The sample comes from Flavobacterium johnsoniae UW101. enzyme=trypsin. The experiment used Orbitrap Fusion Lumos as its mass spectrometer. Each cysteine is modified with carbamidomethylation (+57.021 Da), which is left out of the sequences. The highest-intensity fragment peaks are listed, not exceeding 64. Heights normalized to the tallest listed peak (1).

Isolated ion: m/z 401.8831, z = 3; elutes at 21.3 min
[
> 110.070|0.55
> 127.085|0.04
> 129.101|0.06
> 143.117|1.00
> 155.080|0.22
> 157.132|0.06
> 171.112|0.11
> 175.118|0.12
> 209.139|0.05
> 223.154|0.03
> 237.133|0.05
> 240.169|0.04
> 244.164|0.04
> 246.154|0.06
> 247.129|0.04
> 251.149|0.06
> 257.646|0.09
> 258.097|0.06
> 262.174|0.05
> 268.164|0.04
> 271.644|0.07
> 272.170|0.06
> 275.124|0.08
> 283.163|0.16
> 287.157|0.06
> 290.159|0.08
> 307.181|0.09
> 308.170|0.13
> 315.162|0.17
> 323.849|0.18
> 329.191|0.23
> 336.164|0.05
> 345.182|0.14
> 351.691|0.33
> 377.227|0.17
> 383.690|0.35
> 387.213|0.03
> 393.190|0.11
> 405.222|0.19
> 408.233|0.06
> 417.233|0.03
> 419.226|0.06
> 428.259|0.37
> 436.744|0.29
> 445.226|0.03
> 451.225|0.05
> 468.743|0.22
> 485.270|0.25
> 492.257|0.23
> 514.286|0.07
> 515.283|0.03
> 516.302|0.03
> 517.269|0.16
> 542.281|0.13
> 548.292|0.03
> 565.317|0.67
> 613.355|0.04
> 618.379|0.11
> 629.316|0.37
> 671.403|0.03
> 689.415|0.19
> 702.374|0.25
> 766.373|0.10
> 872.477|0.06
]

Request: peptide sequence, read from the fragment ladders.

The precursor at m/z 401.8831, charge 3+, has a neutral mass of 1202.627 Da.

y ions, from the C-terminus, starting at water plus a proton (19.018):
y1 175.118: +156.100 = R
y2 246.154: +71.036 = A
y3 393.190: +147.036 = M(+15.99)
y4 492.257: +99.067 = V
y5 629.316: +137.059 = H
y6 766.373: +137.057 = H
Whole peptide (MH+) minus the last y ion: 437.26 = a stretch that the mass alone does not identify

We read the b series from the N-terminus, starting from a proton (1.007):
b2 171.112: +170.105 = tentatively A + V, or G + L/I, order unknown
b3 268.164: +97.052 = P

Across the two ladders, b 268.164 to the complement of y 766.373: 170.11 = tentatively A + V, or G + L/I, order unknown

Combined: [gap 170.105]P[gap 170.11]HHVM[Oxidation]AR. These steps give only the mass of each gap.

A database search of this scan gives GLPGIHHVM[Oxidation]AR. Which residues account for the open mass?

GL accounts for the 170.105 gap (calc. 170.106).
GI accounts for the 170.11 gap (calc. 170.106).
Total: 1202.634 Da calculated, 1202.627 Da from the precursor.

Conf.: 0.99
Fragment ions: 110.070: immonium H | 143.117: a2 | 171.112: b2 | 175.118: y1 | 240.169: a3 | 246.154: y2 | 268.164: b3 | 283.163: y5-CH4SO^2 | 308.170: internal GIH | 315.162: y5^2 | 329.191: y3-CH4SO | 345.182: y9^3 | 351.691: y6-CH4SO^2 | 383.690: y6^2 | 393.190: y3 | 405.222: internal PGIH | 428.259: y4-CH4SO | 436.744: y8-CH4SO^2 | 445.226: internal GIHH | 468.743: y8^2 | 485.270: y9-CH4SO^2 | 492.257: y4 | 517.269: y9^2 | 542.281: internal PGIHH | 565.317: y5-CH4SO | 629.316: y5 | 702.374: y6-CH4SO | 766.373: y6 | 872.477: y8-CH4SO